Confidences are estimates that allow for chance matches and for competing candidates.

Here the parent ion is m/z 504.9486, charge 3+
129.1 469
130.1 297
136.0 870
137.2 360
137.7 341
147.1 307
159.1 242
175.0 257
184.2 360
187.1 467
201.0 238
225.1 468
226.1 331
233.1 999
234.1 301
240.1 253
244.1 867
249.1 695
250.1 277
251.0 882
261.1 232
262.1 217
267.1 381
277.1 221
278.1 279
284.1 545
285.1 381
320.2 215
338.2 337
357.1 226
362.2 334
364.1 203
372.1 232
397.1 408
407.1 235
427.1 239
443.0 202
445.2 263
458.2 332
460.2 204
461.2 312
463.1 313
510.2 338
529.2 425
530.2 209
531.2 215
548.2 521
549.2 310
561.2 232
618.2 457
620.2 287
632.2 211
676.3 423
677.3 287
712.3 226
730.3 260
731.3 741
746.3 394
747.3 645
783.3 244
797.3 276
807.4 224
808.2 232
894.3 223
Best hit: FLSHLNYQIIHK
ID confidence: confident
Modified residues: none
Elemental formula: C72H109N19O17
Calculated monoisotopic mass: 1511.8249 Da
Share of listed intensity explained: 22%
Bonds covered: 7 of 11
Species: Trichodesmium erythraeum
Stretches of unproven order: F1-L2, S3-L5, Y7-Q8
Peak labels: y1 +K 147.1 | y2 +H 284.1 | y3 +I 397.1 | y4 +I 510.2 | y7 2+ +NYQ 458.2 | b2 +FL 261.1 | b6 712.3 | b6 2+ 357.1 | y1-H2O 129.1 | a2 233.1 | imm Y 136.0

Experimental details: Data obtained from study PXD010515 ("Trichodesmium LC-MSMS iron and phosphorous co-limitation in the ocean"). The material is from Trichodesmium erythraeum IMS101. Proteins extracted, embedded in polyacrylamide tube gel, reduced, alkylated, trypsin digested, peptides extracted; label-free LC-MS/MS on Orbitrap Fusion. Sample details: strain: IMS101. The proteins underwent trypsin digestion. Data acquired on Orbitrap Fusion. Low-resolution MS/MS; allow 0.5 m/z on fragment masses.